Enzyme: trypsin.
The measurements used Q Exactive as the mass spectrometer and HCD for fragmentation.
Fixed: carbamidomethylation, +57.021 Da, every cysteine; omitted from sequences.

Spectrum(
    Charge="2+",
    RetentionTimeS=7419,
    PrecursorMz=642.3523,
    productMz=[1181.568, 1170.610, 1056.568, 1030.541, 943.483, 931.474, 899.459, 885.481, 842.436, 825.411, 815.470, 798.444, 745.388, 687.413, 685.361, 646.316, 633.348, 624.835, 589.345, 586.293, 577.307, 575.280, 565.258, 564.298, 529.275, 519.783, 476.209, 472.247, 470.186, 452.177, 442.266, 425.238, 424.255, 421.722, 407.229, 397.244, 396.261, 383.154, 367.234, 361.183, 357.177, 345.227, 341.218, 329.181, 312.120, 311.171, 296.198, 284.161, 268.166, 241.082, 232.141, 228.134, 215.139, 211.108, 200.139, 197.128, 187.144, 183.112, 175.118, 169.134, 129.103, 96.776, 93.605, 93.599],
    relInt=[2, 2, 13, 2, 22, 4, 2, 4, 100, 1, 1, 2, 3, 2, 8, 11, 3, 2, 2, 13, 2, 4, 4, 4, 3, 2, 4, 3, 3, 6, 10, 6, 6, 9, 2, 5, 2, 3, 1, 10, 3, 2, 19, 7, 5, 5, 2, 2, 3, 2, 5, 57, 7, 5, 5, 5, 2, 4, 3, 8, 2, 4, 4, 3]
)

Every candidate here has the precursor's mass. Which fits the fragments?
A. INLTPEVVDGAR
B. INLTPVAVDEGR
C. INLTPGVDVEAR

B. b and y ion matches: 11 for A, 16 for B and 11 for C.

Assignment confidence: 0.99
Peak identities:
175.12 y1
232.14 y2
361.18 y3
476.21 y4
575.28 y5
646.32 y6
745.39 y7
842.44 y8
421.72 y8^2
943.48 y9
472.25 y9^2
1056.57 y10
1170.61 y11
228.13 b2
341.22 b3
442.27 b4
825.41 y8-NH3
519.78 y10-H2O^2
211.11 b2-NH3
424.26 b4-H2O
425.24 b4-NH3
200.14 a2
633.35 precursor-H2O^2
169.13 int PV-CO
187.14 int LT-CO
197.13 int PV
215.14 int LT
268.17 int PVA
311.17 int NLT-H2O
329.18 int NLT
367.23 int PVAV